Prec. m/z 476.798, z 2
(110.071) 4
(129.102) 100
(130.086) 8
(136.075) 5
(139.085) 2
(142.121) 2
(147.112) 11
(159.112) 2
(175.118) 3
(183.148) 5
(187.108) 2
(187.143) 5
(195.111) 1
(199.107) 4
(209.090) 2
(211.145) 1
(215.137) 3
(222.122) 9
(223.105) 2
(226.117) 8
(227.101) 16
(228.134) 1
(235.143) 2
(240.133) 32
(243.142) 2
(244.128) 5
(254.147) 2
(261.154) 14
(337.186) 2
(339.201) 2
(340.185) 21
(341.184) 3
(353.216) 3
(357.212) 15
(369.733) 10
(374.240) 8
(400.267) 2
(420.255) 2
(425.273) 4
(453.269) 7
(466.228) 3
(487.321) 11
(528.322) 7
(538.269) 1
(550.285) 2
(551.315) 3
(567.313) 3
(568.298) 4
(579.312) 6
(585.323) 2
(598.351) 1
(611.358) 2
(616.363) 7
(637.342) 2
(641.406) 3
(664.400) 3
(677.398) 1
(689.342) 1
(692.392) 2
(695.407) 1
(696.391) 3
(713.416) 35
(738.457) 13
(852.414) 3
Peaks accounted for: 175.118 = y1 +R, 400.267 = y3 +KP, 528.322 = y4 +Q, 641.406 = y5 +I, 738.457 = y6 +P, 369.733 = y6++, 420.255 = y7++ +T, 215.137 = b2 +IT, 425.273 = b4 +PI, 664.400 = b6-NH3, 187.143 = a2
Matches:
* ITPIQKPR	highly likely, 90%
PTMs: none
Chemical formula: C43H77N13O11
Calculated mass: 951.5866 Da
Explained intensity: 12%
Backbone bonds with an ion: 6 of 7
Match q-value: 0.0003
Measured neutral mass: 951.581 Da

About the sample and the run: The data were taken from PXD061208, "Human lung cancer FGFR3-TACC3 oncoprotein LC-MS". Sample origin: Homo sapiens. Recorded for this sample: strain: A549; material: cell lysate immunoprecipitate; extract: anti-FLAG immunoprecipitation. The enzyme used for digestion was trypsin. Run on Orbitrap Exploris 480, fragmented with HCD.